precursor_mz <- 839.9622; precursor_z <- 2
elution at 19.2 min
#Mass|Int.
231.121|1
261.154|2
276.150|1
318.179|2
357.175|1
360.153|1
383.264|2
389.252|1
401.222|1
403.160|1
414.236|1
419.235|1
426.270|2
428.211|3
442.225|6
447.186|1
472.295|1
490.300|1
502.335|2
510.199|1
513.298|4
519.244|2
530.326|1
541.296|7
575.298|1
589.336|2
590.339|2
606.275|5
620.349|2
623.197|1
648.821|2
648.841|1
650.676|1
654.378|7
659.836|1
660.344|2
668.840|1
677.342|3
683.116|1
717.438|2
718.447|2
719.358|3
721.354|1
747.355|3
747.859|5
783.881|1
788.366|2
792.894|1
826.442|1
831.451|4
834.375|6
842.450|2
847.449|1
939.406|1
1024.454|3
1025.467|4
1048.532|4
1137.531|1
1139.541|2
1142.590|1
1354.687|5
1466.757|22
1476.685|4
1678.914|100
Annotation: 589.34 is y5; 717.44 is y6 +K; 1048.53 is y9 +TDD; 575.30 is y10 2+ +T; 648.84 is y11 2+ +F; 677.34 is y12 2+ +G; 1466.76 is y13 +I; 383.26 is b4; 530.33 is b5 +F; 847.45 is b8 +TTD; 668.84 is y12-NH3 2+; 502.34 is a5; 831.45 is precursor-NH3 2+; 1678.91 is precursor
Matches: {"IVIGFTTDDKPVFAR": 0.99}
Formula: C78H123N19O22
Intensity explained: 56%
Bonds covered: 8 of 14
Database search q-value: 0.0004
Protein match: Formate--tetrahydrofolate ligase (fhs, B2UN63)
Residues whose order the peaks leave open: I1-V2, T7-D8, P11-R15

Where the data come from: Derived from Akkermansia muciniphila ATCC BAA-835. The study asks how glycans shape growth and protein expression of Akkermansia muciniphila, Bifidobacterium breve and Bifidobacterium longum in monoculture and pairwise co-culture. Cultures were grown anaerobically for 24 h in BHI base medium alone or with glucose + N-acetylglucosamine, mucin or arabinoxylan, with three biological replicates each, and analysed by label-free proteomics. Experimental condition: strain: ATCC BAA-835; treatment: monoculture; medium: BHI base medium; material: cell pellet; time: 24 h. The protein sample was treated with trypsin for digestion. For these measurements the instrument was timsTOF Pro.